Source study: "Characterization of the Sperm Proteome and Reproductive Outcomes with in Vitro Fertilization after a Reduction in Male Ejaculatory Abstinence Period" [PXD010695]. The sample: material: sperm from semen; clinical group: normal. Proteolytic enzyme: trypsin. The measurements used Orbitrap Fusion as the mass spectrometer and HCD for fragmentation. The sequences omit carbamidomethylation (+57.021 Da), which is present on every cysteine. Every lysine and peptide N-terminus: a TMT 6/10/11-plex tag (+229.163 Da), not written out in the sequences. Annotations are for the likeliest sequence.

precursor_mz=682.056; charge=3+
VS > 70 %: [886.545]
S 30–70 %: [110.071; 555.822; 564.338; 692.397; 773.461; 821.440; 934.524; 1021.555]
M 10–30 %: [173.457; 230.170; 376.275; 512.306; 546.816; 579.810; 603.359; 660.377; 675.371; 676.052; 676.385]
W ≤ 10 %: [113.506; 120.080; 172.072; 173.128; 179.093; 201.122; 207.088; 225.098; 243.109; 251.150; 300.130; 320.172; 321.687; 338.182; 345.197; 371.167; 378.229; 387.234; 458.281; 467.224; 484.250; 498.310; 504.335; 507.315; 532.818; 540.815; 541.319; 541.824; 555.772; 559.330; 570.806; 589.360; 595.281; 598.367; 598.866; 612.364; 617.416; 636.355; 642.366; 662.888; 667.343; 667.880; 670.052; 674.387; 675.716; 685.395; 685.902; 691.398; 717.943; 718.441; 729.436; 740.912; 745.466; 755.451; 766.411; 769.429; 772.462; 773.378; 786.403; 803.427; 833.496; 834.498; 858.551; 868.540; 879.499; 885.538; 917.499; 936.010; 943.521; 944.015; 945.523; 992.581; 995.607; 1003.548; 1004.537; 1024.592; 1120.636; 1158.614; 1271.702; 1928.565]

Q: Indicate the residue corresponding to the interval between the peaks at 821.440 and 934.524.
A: The distance between the peaks is 113.084, which fits the residue mass of leucine or isoleucine (L/I), 113.084.

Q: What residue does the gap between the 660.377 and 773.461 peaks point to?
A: Observed 113.084, residue mass 113.084, matched to leucine or isoleucine (L/I).

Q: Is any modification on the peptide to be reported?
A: Modifications to report: none.

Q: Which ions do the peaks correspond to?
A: y1 +K = 376.28, y2 +M = 507.32, y3 +G = 564.34, y4 +Q = 692.40, y5 +E = 821.44, y6 +L = 934.52, y7 +S = 1021.56, y8 +H = 1158.61, y8^2 = 579.81, y9 +L = 1271.70, y9^2 = 636.36, b1 +D = 345.20, b2 +I = 458.28, b3 +T = 559.33, b4 +T = 660.38, b5 +L = 773.46, b6 +L = 886.55, b7^2 +H = 512.31, b8^2 +S = 555.82, b9^2 +L = 612.36, b11^2 +EQ = 740.91, b12^2 +G = 769.43, y4-H2O = 674.39, y4-NH3 = 675.37, y5-H2O = 803.43, y6-NH3 = 917.50, y7-H2O = 1003.55, y7-NH3 = 1004.54, y8-H2O^2 = 570.81, b3-H2O = 541.32, b4-H2O = 642.37, b5-H2O = 755.45, b6-H2O = 868.54, b8-H2O^2 = 546.82, b9-H2O^2 = 603.36, b10-H2O^2 = 667.88, a5 = 745.47, a6 = 858.55, precursor-H2O^3 = 676.05, precursor-NH3^3 = 676.39, internal SL-CO = 173.13, internal SL = 201.12, internal HS-H2O = 207.09, internal HS = 225.10, internal LH = 251.15, internal LHS-H2O = 320.17, internal LHS = 338.18, internal HSLE = 467.22, imm(H) = 110.07, intact tag = 230.17

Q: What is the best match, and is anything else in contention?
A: DITTLLHSLEQGMK
Conf.: near certain, 99%
Not ruled out: -